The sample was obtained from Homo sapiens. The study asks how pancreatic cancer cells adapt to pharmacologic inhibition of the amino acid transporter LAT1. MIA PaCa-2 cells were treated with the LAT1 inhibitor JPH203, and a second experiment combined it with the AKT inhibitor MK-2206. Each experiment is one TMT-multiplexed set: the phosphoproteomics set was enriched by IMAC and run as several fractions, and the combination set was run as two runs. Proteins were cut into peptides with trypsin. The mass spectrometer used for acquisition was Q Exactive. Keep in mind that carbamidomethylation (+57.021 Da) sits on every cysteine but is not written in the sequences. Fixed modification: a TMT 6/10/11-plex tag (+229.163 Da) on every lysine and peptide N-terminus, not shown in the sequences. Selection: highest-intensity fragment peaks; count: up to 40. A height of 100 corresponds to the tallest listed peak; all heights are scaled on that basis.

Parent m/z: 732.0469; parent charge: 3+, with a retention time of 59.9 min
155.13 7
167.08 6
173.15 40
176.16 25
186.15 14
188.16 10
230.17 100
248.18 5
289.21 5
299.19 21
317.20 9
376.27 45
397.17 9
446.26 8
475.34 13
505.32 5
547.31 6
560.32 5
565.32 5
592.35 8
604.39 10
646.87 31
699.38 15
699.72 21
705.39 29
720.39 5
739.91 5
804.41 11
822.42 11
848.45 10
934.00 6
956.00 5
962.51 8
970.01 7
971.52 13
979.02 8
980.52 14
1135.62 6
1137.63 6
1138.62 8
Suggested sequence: S[Phospho]FTAADSKDEEVK
How sure: more likely than not
Also possible: SFT[Phospho]AADSKDEEVK [less likely]
Protein's organism: Homo sapiens
Explained peaks (best match): tag ion at 230.17 | y_1 at 376.27 | b_1 at 397.17 | b_2-H3PO4 at 446.26 | y_2 at 475.34 | b_3-H3PO4 at 547.31 | internal DSK at 560.32 | y_3 at 604.39 | y_7^2 at 646.87 | p-H3PO4^3 at 699.38 | p-H3PO4^3+i at 699.72 | y_9^2 at 739.91 | b_6-H3PO4 at 804.41 | y_5 at 848.45